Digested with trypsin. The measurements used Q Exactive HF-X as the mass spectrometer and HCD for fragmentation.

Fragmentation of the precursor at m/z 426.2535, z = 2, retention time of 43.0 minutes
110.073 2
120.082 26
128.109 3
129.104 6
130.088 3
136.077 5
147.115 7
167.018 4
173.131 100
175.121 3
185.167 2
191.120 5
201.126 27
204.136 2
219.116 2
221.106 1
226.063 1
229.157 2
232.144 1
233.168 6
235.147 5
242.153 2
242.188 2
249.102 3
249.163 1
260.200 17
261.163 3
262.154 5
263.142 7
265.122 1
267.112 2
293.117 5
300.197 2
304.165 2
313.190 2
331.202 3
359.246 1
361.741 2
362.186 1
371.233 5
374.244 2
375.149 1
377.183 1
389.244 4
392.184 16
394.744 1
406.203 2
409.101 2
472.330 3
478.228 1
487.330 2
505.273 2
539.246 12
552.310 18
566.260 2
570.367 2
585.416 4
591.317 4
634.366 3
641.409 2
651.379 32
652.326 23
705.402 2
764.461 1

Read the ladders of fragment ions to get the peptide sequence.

Taking the precursor at m/z 426.2535 with its charge of 2+, we get a neutral mass of 850.492 Da.

y series from the C-terminal end, starting value H2O + H+ (19.018):
y1 147.115: +128.097 = K
y2 260.200: +113.085 = L/I
y3 389.244: +129.044 = E
y4 552.310: +163.066 = Y
y5 651.379: +99.069 = V
y6 764.461: +113.082 = L/I
The last y ion falls 87.04 short of MH+, which corresponds to S

Starting from a proton (1.007), the b series reads from the N-terminus:
b2 201.126: +200.119 = a gap, perhaps L/I + S, or T + V
b3 300.197: +99.071 = V

We match the spectrum to SLVYELK, calculated mass 850.480 Da. Telling L from I takes more than these masses.

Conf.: 99%
Labelled peaks: 129.104 -> y1-18, 130.088 -> y1-17, 136.077 -> Imm-Y, 147.115 -> y1, 173.131 -> a2, 201.126 -> b2, 235.147 -> internal-VY-28, 242.188 -> y2-18, 260.200 -> y2, 263.142 -> internal-VY, 265.122 -> internal-YE-28, 293.117 -> internal-YE, 300.197 -> b3, 371.233 -> y3-18, 389.244 -> y3, 392.184 -> internal-VYE, 406.203 -> internal-YEL, 505.273 -> internal-LVYE, 552.310 -> y4, 651.379 -> y5, 764.461 -> y6
Likely also present: FAM[Oxidation]IGLGK, 2+, precursor 426.74. Ions: 204.136 -> y2, 219.116 -> b2, 374.244 -> y4, 487.330 -> y5, 634.366 -> y6, 705.402 -> y7